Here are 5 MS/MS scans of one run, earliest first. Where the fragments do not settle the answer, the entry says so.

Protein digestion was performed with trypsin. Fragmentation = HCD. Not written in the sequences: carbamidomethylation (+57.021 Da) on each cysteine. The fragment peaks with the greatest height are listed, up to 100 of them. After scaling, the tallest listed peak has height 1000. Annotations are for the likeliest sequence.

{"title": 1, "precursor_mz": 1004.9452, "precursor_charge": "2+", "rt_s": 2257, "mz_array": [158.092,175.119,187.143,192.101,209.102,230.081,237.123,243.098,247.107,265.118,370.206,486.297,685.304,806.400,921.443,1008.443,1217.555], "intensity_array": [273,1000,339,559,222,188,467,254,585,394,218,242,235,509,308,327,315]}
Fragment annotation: 175.12 -> y1, 806.40 -> y6, 1008.44 -> y8, 265.12 -> b2, 158.09 -> y1-NH3, 247.11 -> b2-H2O, 237.12 -> a2, 209.10 -> internal AH
Rank 1: YTIQDGDAHSDWVSCVR (probable, 90%)
Modifications: only the fixed ones
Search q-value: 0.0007
Order not shown by the fragments: Y1-T2, I3-H9, S10-D11, W12-V16

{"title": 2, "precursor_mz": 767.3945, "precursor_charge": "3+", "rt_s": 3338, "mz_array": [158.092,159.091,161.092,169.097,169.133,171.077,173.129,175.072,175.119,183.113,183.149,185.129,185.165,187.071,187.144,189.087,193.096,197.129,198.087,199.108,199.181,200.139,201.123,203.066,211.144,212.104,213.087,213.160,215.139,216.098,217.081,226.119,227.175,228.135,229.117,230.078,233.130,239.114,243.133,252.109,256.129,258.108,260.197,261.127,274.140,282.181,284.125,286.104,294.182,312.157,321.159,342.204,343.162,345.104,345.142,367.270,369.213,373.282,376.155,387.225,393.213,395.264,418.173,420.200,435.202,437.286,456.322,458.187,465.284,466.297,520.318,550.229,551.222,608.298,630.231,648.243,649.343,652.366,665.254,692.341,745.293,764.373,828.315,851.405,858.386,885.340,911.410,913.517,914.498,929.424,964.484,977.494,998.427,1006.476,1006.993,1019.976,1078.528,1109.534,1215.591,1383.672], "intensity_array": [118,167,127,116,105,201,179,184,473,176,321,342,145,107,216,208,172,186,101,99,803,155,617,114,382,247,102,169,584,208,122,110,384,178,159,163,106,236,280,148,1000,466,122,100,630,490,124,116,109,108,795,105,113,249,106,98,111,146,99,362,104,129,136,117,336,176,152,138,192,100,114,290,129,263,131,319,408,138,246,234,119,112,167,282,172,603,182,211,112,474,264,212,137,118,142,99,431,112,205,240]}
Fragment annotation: 175.12 -> y1, 649.34 -> y5, 764.37 -> y6, 851.41 -> y7, 964.48 -> y8, 1078.53 -> y9, 1215.59 -> y10, 608.30 -> y10++, 1383.67 -> y12, 692.34 -> y12++, 175.07 -> b2, 274.14 -> b3, 387.23 -> b4, 158.09 -> y1-NH3, 256.13 -> b3-H2O, 369.21 -> b4-H2O, 284.13 -> internal DPA, 420.20 -> internal PAHN
Rank 1: SSVLIISTDPAHNLSDAFQQR at M+1 (secure, 99%)
Modifications: none
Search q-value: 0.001
Order not shown by the fragments: I5-D9, P10-A11, A17-Q20

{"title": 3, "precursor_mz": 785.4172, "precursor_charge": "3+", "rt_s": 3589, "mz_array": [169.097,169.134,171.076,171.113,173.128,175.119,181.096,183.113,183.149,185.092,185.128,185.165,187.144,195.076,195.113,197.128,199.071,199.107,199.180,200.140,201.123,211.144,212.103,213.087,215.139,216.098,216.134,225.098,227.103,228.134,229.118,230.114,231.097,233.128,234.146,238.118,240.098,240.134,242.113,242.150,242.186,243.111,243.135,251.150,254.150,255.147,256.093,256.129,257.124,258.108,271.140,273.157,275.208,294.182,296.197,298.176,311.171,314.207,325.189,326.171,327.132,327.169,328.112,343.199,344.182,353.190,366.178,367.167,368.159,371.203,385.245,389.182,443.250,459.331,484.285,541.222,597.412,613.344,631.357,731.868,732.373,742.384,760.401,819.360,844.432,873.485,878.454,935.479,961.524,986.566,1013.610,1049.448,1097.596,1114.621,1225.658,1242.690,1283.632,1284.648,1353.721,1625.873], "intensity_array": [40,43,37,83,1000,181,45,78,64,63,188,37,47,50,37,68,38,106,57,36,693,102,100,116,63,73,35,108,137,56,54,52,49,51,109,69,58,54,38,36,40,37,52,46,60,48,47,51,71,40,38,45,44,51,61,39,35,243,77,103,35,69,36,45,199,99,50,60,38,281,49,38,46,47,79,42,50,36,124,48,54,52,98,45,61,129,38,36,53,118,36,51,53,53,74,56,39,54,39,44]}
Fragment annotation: 234.15 -> y2, 371.20 -> y3, 484.29 -> y4, 631.36 -> y5, 760.40 -> y6, 873.49 -> y7, 986.57 -> y8, 1114.62 -> y9, 1242.69 -> y10, 1625.87 -> y14, 201.12 -> b2, 314.21 -> b3, 385.25 -> b4, 216.13 -> y2-H2O, 353.19 -> y3-H2O, 613.34 -> y5-H2O, 742.38 -> y6-H2O, 1097.60 -> y9-NH3, 1225.66 -> y10-NH3, 1353.72 -> y11-NH3, 183.11 -> b2-H2O, 296.20 -> b3-H2O, 173.13 -> a2, 171.11 -> internal PT-CO, 181.10 -> internal PT-H2O, 185.13 -> internal IA, 199.11 -> internal PT, 212.10 -> internal TQ-H2O, 215.14 -> internal LE-CO, 216.10 -> internal AGS, 225.10 -> internal HS, 230.11 -> internal TQ, 238.12 -> internal GPT-H2O, 242.15 -> internal QL, 243.14 -> internal LE, 251.15 -> internal LH, 256.13 -> internal GPT, 257.12 -> internal QQ, 327.17 -> internal PTQ
Rank 1: SIIAAGSEGPTQQQLLEFLHSK (secure, 99%)
Modifications: none
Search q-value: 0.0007
Order not shown by the fragments: S1-I2, A5-E8, G9-Q12, S21-K22

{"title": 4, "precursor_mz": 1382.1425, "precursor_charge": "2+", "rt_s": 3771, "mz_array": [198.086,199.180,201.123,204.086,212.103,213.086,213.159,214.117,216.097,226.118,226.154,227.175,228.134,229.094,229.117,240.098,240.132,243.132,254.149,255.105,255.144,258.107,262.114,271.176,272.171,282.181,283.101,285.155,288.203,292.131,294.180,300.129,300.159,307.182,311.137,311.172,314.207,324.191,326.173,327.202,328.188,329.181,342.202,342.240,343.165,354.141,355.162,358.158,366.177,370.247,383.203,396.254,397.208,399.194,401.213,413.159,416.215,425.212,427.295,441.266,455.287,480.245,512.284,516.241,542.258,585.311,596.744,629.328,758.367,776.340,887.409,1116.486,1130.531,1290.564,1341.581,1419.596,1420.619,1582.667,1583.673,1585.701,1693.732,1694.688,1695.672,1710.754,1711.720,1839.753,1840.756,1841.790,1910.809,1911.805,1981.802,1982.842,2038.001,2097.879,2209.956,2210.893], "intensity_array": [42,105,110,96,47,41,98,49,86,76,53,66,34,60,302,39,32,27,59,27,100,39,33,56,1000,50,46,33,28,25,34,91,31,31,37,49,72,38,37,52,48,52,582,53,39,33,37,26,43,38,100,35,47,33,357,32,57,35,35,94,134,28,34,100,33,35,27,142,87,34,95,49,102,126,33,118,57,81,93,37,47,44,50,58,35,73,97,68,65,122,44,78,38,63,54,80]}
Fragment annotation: 272.17 -> y2, 401.21 -> y3, 516.24 -> y4, 629.33 -> y5, 758.37 -> y6, 887.41 -> y7, 1130.53 -> y10, 1290.56 -> y11, 1419.60 -> y12, 1582.67 -> y13, 1839.75 -> y15, 1910.81 -> y16, 2209.96 -> y19, 229.12 -> b2, 342.20 -> b3, 455.29 -> b4, 255.14 -> y2-NH3, 383.20 -> y3-H2O, 324.19 -> b3-H2O, 201.12 -> a2, 314.21 -> a3, 199.18 -> internal IL-CO, 213.16 -> internal LV, 214.12 -> internal VN, 227.18 -> internal IL, 229.09 -> internal NN, 240.10 -> internal EQ-H2O, 243.13 -> internal EI, 258.11 -> internal EQ, 292.13 -> internal QY, 300.13 -> internal NNA, 327.20 -> internal LVN, 358.16 -> internal VEE, 1583.67 -> y13 isotope, 1840.76 -> y15 isotope, 1911.81 -> y16 isotope
Rank 1: IDILVNNAAEQYECGSVEEIDEPR (secure, 99%)
Modifications: only the fixed ones
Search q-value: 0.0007
Order not shown by the fragments: I1-D2, N6-A8, E10-Q11, G15-V17, P23-R24

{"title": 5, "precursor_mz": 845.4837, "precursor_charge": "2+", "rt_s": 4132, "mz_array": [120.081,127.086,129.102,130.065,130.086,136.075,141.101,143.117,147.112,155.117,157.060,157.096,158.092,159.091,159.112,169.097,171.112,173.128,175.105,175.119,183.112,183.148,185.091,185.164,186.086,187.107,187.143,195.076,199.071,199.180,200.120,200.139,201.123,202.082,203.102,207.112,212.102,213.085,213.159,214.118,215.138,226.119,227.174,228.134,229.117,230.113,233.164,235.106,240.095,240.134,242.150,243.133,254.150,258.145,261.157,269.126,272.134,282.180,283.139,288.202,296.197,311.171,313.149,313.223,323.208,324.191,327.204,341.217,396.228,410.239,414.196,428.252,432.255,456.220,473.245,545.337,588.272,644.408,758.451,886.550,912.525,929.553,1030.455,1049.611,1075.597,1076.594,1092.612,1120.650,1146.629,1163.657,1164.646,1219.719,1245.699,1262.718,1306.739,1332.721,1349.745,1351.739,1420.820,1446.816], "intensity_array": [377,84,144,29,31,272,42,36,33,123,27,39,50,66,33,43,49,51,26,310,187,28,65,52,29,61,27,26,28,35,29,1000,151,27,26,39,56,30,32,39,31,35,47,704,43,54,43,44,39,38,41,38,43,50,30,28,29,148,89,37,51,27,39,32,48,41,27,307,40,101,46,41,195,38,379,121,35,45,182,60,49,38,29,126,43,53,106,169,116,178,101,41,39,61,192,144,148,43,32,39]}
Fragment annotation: 175.12 -> y1, 288.20 -> y2, 432.26 -> y4, 545.34 -> y5, 644.41 -> y6, 758.45 -> y7, 929.55 -> y8, 1092.61 -> y9, 1163.66 -> y10, 1262.72 -> y11, 1349.75 -> y12, 228.13 -> b2, 341.22 -> b3, 428.25 -> b4, 158.09 -> y1-NH3, 912.53 -> y8-NH3, 1075.60 -> y9-NH3, 1146.63 -> y10-NH3, 1245.70 -> y11-NH3, 1332.72 -> y12-NH3, 323.21 -> b3-H2O, 324.19 -> b3-NH3, 410.24 -> b4-H2O, 200.14 -> a2, 313.22 -> a3, 143.12 -> internal VA-CO, 159.11 -> internal SV-CO, 169.10 -> internal SV-H2O, 171.11 -> internal VA, 173.13 -> internal IS-CO, 183.11 -> internal IS-H2O, 185.16 -> internal VI-CO, 187.11 -> internal SV, 199.18 -> internal LI-CO, 201.12 -> internal IS, 207.11 -> internal AY-CO, 213.16 -> internal VI, 214.12 -> internal NV, 227.17 -> internal LI, 235.11 -> internal AY, 240.13 -> internal SVA-H2O, 258.15 -> internal SVA, 327.20 -> internal NVI, 136.08 -> Y immonium, 1076.59 -> y9-NH3 isotope
Rank 1: NLISVAYK[+43.0058]NVIGSLR (uncertain, 45%); else NLLSVAYK[+43.0058]NVIGSLR (uncertain, 45%)